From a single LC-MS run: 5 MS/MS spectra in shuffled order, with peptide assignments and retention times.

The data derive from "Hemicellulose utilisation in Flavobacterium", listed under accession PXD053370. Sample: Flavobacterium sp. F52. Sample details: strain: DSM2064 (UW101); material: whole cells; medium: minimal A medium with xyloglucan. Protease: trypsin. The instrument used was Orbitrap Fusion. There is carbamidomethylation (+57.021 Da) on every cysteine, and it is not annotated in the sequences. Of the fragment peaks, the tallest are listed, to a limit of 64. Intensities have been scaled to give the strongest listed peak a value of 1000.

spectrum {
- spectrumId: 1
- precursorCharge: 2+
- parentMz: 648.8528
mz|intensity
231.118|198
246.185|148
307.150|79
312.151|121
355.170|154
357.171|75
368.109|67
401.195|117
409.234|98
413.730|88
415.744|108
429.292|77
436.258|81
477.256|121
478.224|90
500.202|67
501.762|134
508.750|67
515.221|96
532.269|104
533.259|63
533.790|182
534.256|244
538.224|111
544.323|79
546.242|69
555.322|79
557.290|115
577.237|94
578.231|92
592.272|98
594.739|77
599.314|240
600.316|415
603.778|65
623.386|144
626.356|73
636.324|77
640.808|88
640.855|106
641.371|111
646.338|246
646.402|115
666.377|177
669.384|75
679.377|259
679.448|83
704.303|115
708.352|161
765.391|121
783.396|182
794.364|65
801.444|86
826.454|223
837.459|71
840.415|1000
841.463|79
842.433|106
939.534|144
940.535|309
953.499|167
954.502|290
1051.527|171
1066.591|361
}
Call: VMLIGHLGDDVK 0.99
Fragment ions:
246.19	y2 +VK
533.26	y5 +GDD
646.34	y6 +L
783.40	y7 +H
840.42	y8 +G
953.50	y9 +I
477.26	y9²⁺
1066.59	y10 +L
533.79	y10²⁺
599.31	y11²⁺ +M
231.12	b2 +VM
1051.53	b10
765.39	y7-H2O
Recorded at 29.5 min

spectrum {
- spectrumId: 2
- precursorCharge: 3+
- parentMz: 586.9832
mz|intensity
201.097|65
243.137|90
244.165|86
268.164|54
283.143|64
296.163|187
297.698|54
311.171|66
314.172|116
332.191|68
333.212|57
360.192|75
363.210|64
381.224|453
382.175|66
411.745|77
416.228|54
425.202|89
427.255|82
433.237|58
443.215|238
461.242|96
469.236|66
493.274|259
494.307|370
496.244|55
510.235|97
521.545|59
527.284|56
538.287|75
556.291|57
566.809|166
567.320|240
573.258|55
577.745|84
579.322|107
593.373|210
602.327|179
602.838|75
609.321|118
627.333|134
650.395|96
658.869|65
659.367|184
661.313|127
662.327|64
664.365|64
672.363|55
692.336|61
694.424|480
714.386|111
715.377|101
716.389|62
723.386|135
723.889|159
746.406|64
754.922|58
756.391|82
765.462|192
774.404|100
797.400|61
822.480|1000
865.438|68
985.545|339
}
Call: EAIELAFYGATVIHPK 0.99
Fragment ions:
244.17	y2 +PK
381.22	y3 +H
494.31	y4 +I
593.37	y5 +V
694.42	y6 +T
765.46	y7 +A
822.48	y8 +G
411.75	y8²⁺
985.55	y9 +Y
493.27	y9²⁺
566.81	y10²⁺ +F
602.33	y11²⁺ +A
658.87	y12²⁺ +L
723.39	y13²⁺ +E
314.17	b3 +EAI
443.22	b4 +E
556.29	b5 +L
627.33	b6 +A
774.40	b7 +F
363.21	y3-H2O
714.39	y13-H2O²⁺
296.16	b3-H2O
425.20	b4-H2O
538.29	b5-H2O
609.32	b6-H2O
756.39	b7-H2O
746.41	a7
382.18	int AFY
427.26	int AIEL
723.89	y13²⁺ iso1
Recorded at 49.9 min

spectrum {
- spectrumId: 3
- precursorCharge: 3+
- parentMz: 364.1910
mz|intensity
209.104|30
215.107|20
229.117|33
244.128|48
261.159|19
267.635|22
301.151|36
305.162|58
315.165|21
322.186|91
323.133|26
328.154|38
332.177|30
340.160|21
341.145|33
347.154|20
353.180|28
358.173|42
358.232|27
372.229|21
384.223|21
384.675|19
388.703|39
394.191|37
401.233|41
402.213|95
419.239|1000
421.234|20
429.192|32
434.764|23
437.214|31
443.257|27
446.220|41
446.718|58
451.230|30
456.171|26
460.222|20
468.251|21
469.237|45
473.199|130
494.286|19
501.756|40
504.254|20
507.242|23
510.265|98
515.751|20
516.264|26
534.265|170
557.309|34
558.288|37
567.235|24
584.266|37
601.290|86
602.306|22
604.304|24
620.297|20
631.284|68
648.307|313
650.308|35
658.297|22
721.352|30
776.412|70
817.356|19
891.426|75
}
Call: AKDKNDPFR 0.99
Fragment ions:
322.19	y2 +FR
419.24	y3 +P
534.27	y4 +D
267.64	y4²⁺
648.31	y5 +N
776.41	y6 +K
388.70	y6²⁺
891.43	y7 +D
446.22	y7²⁺
510.27	y8²⁺ +K
315.17	b3 +AKD
443.26	b4 +K
557.31	b5 +N
305.16	y2-NH3
402.21	y3-NH3
516.26	y4-H2O
631.28	y5-NH3
437.21	y7-H2O²⁺
501.76	y8-NH3²⁺
328.15	b6-NH3²⁺
244.13	int KD
358.17	int DKN
473.20	int DKND
Recorded at 11.1 min

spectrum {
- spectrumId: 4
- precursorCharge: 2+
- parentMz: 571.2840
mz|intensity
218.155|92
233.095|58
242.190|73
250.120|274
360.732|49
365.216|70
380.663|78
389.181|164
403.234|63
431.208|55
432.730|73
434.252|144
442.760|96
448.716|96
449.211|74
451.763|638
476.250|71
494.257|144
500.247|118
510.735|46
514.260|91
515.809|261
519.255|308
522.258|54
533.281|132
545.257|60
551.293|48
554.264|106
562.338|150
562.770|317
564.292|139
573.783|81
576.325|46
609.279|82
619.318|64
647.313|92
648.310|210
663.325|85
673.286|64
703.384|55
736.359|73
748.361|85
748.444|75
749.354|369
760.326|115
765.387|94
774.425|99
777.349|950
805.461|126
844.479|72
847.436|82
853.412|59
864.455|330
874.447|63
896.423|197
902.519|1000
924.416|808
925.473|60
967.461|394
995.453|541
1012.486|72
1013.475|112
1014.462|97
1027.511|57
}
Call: NYVRDEFAK 0.99
Fragment ions:
365.22	y3 +FAK
494.26	y4 +E
609.28	y5 +D
765.39	y6 +R
864.46	y7 +V
432.73	y7²⁺
1027.51	y8 +Y
514.26	y8²⁺
533.28	b4
648.31	b5 +D
777.35	b6 +E
389.18	b6²⁺
924.42	b7 +F
995.45	b8 +A
476.25	y4-H2O
748.36	y6-NH3
847.44	y7-NH3
760.33	b6-NH3
380.66	b6-NH3²⁺
250.12	a2
749.35	a6
896.42	a7
967.46	a8
562.77	precursor-NH3²⁺
500.25	int VRDE
Recorded at 15.6 min

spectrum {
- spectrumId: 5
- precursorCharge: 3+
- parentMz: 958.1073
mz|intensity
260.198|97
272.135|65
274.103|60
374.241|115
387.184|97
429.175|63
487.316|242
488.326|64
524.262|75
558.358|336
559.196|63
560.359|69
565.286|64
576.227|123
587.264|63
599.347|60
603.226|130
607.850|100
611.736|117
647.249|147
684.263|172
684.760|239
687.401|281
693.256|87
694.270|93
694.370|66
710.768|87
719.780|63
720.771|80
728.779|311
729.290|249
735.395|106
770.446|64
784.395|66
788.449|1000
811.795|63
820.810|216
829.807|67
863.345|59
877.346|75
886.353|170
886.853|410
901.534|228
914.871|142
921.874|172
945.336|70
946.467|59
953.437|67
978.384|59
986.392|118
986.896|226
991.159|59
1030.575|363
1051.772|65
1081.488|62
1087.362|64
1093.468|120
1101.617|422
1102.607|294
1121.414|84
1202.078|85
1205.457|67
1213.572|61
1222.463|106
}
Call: SGQSSEGNNMETYASDIAELTEALNLK 0.99
Fragment ions:
260.20	y2 +LK
374.24	y3 +N
487.32	y4 +L
558.36	y5 +A
687.40	y6 +E
788.45	y7 +T
901.53	y8 +L
1030.58	y9 +E
1101.62	y10 +A
607.85	y11²⁺ +I
1213.57	y22²⁺
576.23	b6
1121.41	b11
1222.46	b12 +T
770.45	y7-H2O
599.35	y11-NH3²⁺
735.40	y14-H2O²⁺
429.18	b5-H2O
559.20	b6-NH3
274.10	int SEG
387.18	int ASDI
Recorded at 45.8 min